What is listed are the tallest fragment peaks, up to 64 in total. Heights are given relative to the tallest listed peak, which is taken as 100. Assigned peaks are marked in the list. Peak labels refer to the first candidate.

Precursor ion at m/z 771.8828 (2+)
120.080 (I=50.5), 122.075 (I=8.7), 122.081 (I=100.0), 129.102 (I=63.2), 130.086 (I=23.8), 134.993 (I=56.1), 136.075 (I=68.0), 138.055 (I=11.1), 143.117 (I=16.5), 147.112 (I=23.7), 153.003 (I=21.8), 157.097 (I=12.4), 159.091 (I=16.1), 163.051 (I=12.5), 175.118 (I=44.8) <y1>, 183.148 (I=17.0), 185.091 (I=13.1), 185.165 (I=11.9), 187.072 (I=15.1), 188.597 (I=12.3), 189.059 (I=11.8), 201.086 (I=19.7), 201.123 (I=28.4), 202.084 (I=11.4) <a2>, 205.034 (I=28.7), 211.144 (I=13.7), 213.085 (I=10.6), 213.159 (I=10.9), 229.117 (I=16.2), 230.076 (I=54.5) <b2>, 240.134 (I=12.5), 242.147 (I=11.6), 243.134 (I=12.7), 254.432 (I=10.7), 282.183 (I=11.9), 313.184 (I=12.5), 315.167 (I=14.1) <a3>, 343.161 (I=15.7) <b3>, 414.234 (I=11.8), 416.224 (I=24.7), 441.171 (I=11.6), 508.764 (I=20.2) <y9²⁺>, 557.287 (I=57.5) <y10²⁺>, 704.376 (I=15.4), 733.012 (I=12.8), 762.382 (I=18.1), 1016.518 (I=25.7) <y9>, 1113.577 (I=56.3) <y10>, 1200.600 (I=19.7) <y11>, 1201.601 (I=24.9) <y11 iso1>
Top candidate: DNLSPPLGQCLTER, high
Formula: C64H107N19O23S
Calculated monoisotopic mass: 1541.7508 Da
Bond coverage: 5 of 13
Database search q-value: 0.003
Neutral mass: 1541.751 Da

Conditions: Sampled organism(s): Mus musculus. Congo red positive areas laser capture microdissected from formalin-fixed paraffin sections, Zwittergent/EDTA extraction, DTT reduction, trypsin digestion; nanoLC Easy-Spray C18 on Q Exactive Plus, HCD top 10. For digestion, trypsin was used. The method of fragmentation was HCD.